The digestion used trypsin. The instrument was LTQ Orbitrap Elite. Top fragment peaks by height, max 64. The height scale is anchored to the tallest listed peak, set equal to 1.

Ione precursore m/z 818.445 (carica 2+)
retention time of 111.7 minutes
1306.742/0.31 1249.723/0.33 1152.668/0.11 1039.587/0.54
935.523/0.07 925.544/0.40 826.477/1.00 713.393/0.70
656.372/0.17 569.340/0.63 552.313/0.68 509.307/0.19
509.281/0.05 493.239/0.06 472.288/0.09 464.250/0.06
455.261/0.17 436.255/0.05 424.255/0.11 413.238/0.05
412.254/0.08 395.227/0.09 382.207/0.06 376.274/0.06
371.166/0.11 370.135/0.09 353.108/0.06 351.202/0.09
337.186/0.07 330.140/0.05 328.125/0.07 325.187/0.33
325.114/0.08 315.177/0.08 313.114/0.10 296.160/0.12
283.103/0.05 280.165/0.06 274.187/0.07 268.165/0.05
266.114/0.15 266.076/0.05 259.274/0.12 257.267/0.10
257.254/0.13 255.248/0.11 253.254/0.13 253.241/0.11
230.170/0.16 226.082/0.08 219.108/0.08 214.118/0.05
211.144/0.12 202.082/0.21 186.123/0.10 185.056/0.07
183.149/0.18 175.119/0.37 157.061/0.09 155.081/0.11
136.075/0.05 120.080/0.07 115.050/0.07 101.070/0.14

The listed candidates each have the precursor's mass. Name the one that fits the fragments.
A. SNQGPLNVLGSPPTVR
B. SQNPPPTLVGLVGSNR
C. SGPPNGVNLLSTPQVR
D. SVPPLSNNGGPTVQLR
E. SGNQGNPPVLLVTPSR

Candidate A. Matches (b and y ions) = 14 for A, 3 for B, 2 for C, 1 for D and 2 for E.

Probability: 0.99
Peaks accounted for:
101.070  imm Q
155.081  int GP
175.119  y1
183.149  int PL-CO
185.056  b2-NH3
186.123  int NV-CO
202.082  b2
211.144  int PL
214.118  int NV
268.165  int GPL
274.187  y2
296.160  int PPT
313.114  b3-NH3
325.187  int PLN
330.140  b3
370.135  b4-NH3
382.207  int GPLN
395.227  int PPTV
424.255  int PLNV
455.261  y4-NH3
472.288  y4
552.313  y5-NH3
569.340  y5
656.372  y6
713.393  y7
826.477  y8
925.544  y9
1039.587  y10
1152.668  y11
1249.723  y12
1306.742  y13